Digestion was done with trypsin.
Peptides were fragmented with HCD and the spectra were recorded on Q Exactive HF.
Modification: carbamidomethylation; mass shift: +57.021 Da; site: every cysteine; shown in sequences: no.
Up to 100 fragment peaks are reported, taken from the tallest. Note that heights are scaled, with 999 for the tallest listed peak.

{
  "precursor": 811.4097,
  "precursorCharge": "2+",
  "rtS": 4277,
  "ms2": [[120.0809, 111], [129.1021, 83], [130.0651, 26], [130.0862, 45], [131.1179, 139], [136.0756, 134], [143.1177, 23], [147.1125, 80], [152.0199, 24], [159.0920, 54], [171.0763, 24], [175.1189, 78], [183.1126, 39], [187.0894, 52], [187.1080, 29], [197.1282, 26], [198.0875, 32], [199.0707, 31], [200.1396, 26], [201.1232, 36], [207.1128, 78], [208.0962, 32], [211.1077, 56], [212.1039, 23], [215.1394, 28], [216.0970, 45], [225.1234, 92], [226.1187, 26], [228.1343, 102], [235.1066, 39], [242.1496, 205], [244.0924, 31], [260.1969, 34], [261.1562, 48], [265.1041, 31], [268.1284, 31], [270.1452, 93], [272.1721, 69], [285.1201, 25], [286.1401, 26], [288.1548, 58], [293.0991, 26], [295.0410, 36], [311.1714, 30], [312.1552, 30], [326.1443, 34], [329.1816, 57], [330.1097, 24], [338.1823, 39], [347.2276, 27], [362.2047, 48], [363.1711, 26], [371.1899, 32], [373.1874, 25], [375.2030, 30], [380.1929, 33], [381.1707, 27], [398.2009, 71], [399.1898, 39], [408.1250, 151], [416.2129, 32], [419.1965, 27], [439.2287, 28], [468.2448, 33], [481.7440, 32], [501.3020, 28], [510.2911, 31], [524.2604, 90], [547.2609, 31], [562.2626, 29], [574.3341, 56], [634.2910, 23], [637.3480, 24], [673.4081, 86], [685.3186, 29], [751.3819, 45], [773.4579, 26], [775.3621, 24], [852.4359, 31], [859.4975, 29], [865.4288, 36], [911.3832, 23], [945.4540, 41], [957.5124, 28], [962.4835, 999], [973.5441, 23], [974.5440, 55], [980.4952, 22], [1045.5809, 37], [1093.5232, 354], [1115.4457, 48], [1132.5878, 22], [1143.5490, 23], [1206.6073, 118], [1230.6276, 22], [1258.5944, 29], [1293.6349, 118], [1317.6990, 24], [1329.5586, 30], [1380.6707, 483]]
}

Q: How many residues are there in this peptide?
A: Number of residues: 13.

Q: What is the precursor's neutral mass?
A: Mass (neutral) 1620.805 Da, computed as (m/z − 1.00728) × 2.

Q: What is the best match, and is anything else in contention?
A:
1. LQSSLMPNNIWYR (prob. 99%)

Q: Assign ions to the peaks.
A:
ion	m/z
y(7)	962.4835
y(11)	1380.6707
y(8)	1093.5232
b(2)	242.1496
Imm-Y	136.0756
y(10)	1293.6349
y(9)	1206.6073
internal-NI	228.1343
internal-SSL-H2O	270.1452
b(2)-NH3	225.1234
y(3)	524.2604
y(1)	175.1189
b(4)-H2O	398.2009
internal-SSL	288.1548
b(3)	329.1816
Imm-W	159.0920
internal-QS	216.0970
y(5)	751.3819
y(7)-NH3	945.4540
y(2)	338.1823
b(4)-NH3	399.1898
internal-SL-H2O	183.1126
y(6)	865.4288
internal-SL	201.1232
internal-PNN	326.1443
internal-QS-H2O	198.0875
b(4)	416.2129
y(7)^2	481.7440
y(8)^2	547.2609
b(3)-NH3	312.1552
b(3)-H2O	311.1714
internal-PNNI	439.2287
internal-SSLM	419.1965
internal-NI-CO	200.1396
y(4)	637.3480
internal-PN	212.1039

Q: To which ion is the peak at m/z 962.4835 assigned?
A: m/z 962.4835 is due to y(7), that is, the last 7 residues (PNNIWYR), charge 1+.

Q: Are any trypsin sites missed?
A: There are none.

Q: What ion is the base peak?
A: Peak at m/z 962.4835, assigned y(7): the last 7 residues (PNNIWYR), charge 1+.

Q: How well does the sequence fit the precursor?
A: Using the theoretical m/z of 811.4114, one obtains an error of -2.1 ppm.